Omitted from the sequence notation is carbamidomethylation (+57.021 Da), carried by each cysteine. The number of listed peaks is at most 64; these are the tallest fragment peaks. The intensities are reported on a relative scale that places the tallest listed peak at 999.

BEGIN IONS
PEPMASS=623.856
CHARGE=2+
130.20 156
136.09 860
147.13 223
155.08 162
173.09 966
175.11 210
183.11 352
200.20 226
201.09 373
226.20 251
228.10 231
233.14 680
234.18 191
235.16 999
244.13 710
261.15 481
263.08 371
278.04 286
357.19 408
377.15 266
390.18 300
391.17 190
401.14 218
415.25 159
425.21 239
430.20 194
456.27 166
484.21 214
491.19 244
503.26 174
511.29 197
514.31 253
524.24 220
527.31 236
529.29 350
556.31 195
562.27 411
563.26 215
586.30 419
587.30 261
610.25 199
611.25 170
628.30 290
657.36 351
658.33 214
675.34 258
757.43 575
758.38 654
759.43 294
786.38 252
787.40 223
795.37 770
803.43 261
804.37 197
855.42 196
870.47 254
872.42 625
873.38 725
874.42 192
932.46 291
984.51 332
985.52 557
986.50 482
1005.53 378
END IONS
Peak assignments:
y1 +K 147.13
y2 +P 244.13
y3 +L 357.19
y4 +V 456.27
y5 +A 527.31
y7 +TE 757.43
y8 +L 870.47
y9 +N 984.51
b2 +VY 263.08
b3 +N 377.15
y2-H2O 226.20
b8-H2O 872.42
b9-H2O 985.52
a2 235.16
imm(Y) 136.09
Possible sequences:
1) VYNLTEAVLPK - 99%
Modifications: none
Calculated monoisotopic mass: 1245.6969 Da
Intensity explained: 31%
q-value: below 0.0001
Protein: Transposase (Tery_3743, Q10Y78)
Location: 218-228
Observed mass: 1245.697 Da

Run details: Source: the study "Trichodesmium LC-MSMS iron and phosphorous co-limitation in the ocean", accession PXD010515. Species sampled: Trichodesmium erythraeum IMS101. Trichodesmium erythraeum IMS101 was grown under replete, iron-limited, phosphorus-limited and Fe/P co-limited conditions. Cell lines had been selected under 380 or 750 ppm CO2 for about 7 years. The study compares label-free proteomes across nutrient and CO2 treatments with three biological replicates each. Sample details: strain: IMS101. Digested with trypsin. Instrument for these spectra: Orbitrap Fusion. Expect fragment mass errors of up to 0.5 m/z.